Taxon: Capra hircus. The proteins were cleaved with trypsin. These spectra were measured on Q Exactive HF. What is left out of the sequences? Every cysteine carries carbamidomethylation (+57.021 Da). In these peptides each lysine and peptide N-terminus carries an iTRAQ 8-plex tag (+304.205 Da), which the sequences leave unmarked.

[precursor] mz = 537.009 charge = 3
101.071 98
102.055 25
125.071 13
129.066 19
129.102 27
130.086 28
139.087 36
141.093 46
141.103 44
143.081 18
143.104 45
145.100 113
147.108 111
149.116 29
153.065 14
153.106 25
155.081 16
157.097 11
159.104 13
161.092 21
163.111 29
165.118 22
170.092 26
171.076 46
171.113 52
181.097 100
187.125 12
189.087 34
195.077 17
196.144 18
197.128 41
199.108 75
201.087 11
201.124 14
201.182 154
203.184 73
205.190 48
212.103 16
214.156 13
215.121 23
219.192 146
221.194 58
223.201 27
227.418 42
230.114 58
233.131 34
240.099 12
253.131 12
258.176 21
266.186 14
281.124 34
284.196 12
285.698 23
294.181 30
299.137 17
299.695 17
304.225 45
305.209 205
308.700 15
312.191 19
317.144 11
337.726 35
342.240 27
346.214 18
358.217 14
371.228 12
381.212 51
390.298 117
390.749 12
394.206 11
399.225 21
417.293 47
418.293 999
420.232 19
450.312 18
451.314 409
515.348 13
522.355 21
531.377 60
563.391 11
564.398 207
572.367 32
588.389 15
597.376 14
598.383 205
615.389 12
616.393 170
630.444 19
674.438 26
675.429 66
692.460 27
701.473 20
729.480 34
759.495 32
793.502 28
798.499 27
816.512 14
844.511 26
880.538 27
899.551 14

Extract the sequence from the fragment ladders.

The 3+ precursor at m/z 537.009 corresponds to a neutral mass of 1608.005 Da.

y ladder, starting at 19.018 for water plus a proton, read from the C-terminus:
y1 451.314: +432.296 = K(+304.21)
y2 564.398: +113.084 = L/I
y3 692.460: +128.062 = Q
y4 793.502: +101.042 = T
y5 880.538: +87.036 = S
Final y -> MH+: 728.47 = a gap that this step does not resolve

The b ions, taken from the N-terminus, build up from a proton (1.007):
b1 418.293: +417.286 = L/I with the terminal +304.21
b2 515.348: +97.055 = P
b3 616.393: +101.045 = T
b4 729.480: +113.087 = L/I
b5 816.512: +87.032 = S

Match = IPTISTQLK, mass (calc.) = 1608.007 Da. The mass differences alone cannot distinguish L from I.

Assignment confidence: 99%
Assignments:
101.071 → imm. Q
161.092 → int(ST-CO)
171.076 → int(ST-H2O)
171.113 → int(PT-CO)
181.097 → int(PT-H2O)
189.087 → int(ST)
199.108 → int(PT)
201.124 → int(IS)
212.103 → int(TQ-H2O)
230.114 → int(TQ)
294.181 → int(PTI-H2O)
305.209 → tag ion
312.191 → int(PTI)
317.144 → int(STQ)
390.298 → a1
399.225 → int(PTIS)
418.293 → b1
451.314 → y1
515.348 → b2
564.398 → y2
598.383 → b3-H2O
616.393 → b3
675.429 → y3-NH3
692.460 → y3
729.480 → b4
793.502 → y4
798.499 → b5-H2O
816.512 → b5
880.538 → y5
899.551 → b6-H2O